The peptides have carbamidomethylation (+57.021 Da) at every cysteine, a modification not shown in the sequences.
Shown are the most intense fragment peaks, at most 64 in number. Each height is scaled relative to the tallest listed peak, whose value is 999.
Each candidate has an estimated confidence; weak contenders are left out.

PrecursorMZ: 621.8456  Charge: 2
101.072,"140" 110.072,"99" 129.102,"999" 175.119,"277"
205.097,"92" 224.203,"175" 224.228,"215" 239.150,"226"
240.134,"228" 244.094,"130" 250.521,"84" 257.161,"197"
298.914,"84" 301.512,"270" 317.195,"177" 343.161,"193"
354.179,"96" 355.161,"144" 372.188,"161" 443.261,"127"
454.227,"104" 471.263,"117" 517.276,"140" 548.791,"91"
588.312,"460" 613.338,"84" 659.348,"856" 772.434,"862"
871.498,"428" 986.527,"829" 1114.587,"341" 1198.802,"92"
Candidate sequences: {"KQDVIAAAEAAR": "99%"}
Mods: none
Theoretical neutral mass: 1241.6728 Da
Bond coverage: 9 of 11
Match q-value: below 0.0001
Observed mass: 1241.677 Da
Residues whose order the peaks leave open: A8-E9
Annotation:
- 101.07: Q immonium
- 175.12: y1
- 239.15: b2-H2O
- 240.13: b2-NH3
- 244.09: int. QD
- 257.16: b2
- 317.20: y3
- 343.16: int. QDV
- 354.18: b3-H2O
- 355.16: b3-NH3
- 372.19: b3
- 454.23: b4-NH3
- 517.28: y5
- 548.79: y11-H2O^2
- 588.31: y6
- 659.35: y7
- 772.43: y8
- 871.50: y9
- 986.53: y10
- 1114.59: y11

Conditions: Derived from Streptomyces peucetius subsp. caesius. Protease used: trypsin. Fragmentation was carried out by HCD, with Q Exactive HF as the instrument.